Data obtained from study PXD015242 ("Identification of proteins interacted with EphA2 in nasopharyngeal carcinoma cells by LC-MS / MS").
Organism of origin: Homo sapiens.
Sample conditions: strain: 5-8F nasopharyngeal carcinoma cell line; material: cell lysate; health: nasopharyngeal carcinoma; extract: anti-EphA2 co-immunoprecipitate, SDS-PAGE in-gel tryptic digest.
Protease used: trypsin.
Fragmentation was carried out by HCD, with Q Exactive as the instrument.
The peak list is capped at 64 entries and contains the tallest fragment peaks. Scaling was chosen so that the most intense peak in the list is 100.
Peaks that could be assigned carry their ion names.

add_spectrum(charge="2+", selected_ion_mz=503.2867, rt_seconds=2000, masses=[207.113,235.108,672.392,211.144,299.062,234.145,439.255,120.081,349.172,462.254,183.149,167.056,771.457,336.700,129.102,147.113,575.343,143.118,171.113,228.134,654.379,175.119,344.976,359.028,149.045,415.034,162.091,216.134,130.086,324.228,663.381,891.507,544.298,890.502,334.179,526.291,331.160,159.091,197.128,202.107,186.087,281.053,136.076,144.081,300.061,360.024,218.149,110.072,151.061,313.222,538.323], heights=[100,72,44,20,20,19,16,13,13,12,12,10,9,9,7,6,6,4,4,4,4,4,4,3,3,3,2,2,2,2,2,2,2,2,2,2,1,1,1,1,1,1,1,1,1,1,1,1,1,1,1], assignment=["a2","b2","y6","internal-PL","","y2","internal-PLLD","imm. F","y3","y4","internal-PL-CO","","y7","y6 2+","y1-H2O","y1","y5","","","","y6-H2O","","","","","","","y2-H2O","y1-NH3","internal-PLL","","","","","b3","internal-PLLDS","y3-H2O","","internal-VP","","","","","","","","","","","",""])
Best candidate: SFVPLLDSK
Estimated confidence: firm, 99%
Mods: none
Calculated mass: 1004.5542 Da
Precursor mass error: +4.6 ppm
Matched intensity: 82%
Bond coverage: 7 of 8
Protein match: Cytoplasmic dynein 2 intermediate chain 1 (DYNC2I1, Q8WVS4)
Position in protein: 667-675
Measured neutral mass: 1004.559 Da